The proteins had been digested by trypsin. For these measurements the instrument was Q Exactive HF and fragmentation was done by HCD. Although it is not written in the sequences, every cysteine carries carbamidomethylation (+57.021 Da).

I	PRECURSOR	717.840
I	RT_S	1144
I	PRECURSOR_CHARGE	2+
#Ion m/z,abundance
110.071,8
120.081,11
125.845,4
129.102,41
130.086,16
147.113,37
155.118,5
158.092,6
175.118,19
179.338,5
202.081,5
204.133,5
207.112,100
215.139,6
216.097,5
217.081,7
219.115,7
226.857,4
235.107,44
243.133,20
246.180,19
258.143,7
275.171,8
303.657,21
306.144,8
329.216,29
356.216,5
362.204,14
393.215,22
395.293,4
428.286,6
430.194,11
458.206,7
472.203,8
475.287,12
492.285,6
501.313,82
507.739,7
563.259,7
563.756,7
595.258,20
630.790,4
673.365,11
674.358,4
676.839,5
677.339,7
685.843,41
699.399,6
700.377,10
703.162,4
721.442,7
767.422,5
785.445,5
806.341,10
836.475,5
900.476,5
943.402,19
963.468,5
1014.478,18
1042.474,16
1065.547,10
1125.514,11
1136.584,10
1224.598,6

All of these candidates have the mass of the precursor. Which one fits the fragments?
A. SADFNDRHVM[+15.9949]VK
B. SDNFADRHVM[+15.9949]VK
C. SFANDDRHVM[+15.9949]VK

The peptide is SFANDDRHVM[+15.9949]VK (C).

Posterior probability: 0.99
What each peak is:
147.113 → y1
246.180 → y2
393.215 → y3
492.285 → y4
785.445 → y6
900.476 → y7
235.107 → b2
306.144 → b3
806.341 → b7
943.402 → b8
472.203 → b8++
1042.474 → b9
595.258 → b10++
129.102 → y1-H2O
130.086 → y1-NH3
329.216 → y3-CH4SO
428.286 → y4-CH4SO
721.442 → y6-CH4SO
836.475 → y7-CH4SO
1065.547 → y9-CH4SO
1136.584 → y10-CH4SO
1125.514 → b10-CH4SO
207.112 → a2
1014.478 → a9
685.843 → parent-CH4SO++
110.071 → imm(H)
120.081 → imm(F)